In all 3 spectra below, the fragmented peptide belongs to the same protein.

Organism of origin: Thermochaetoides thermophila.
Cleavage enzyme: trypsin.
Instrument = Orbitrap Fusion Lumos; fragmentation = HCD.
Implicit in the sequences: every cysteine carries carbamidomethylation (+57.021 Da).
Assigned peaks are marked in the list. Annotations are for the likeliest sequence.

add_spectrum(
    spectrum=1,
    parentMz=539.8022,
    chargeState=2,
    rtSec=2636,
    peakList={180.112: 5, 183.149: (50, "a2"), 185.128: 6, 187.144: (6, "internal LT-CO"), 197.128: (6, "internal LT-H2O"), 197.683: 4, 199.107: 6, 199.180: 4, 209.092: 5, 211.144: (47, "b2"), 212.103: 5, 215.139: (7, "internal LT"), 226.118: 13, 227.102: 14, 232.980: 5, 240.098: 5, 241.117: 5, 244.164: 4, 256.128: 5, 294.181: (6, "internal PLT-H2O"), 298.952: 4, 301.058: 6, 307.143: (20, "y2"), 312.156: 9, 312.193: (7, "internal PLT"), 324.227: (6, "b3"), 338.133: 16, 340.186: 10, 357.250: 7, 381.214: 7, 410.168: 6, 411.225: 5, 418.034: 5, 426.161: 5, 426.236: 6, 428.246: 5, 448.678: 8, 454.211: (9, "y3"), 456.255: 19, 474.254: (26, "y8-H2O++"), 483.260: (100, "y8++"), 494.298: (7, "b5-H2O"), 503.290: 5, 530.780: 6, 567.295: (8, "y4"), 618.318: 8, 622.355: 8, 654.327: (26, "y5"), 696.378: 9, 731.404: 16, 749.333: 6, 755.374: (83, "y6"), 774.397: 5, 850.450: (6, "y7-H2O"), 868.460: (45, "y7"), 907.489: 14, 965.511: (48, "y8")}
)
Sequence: IPLTSLFCK 0.99

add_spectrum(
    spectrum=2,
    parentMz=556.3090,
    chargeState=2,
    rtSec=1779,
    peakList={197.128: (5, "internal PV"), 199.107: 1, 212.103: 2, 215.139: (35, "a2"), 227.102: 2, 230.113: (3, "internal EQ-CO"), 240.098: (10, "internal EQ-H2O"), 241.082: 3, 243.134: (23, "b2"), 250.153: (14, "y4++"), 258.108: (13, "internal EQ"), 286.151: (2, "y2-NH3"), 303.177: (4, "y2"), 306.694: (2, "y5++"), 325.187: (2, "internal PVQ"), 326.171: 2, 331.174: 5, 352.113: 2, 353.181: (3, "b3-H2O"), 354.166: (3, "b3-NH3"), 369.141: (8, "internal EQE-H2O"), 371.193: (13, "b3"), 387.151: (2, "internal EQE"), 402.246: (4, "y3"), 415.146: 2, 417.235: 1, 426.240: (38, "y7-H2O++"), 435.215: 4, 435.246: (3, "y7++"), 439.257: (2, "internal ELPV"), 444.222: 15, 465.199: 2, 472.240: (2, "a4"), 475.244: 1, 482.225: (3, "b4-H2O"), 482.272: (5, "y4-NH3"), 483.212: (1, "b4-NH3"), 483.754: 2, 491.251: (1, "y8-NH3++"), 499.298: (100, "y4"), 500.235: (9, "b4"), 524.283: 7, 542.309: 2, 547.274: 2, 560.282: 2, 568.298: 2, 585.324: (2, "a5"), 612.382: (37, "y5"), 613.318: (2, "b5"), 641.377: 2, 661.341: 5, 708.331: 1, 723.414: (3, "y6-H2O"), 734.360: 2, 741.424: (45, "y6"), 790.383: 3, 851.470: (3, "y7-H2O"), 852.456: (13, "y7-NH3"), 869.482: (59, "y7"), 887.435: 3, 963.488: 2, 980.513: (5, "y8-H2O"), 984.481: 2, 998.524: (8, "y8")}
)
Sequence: LEQELPVQR 0.99

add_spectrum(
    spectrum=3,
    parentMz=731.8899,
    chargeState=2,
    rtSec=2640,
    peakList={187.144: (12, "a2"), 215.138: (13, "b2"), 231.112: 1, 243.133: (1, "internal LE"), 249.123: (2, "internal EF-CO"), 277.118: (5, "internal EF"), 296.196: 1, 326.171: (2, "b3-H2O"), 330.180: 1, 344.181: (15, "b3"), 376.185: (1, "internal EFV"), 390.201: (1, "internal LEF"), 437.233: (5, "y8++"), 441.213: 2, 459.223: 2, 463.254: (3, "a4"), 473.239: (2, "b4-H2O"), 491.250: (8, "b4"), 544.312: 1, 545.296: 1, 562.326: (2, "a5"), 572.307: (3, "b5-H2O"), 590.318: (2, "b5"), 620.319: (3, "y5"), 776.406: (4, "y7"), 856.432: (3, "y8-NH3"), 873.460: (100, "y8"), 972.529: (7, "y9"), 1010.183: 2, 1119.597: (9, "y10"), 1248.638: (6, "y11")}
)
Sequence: TLEFVPGVSQVMR 0.99

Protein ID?
Putative rab guanyl-nucleotide exchange factor (CTHT_0000130, G0RXR6, Chaetomium thermophilum).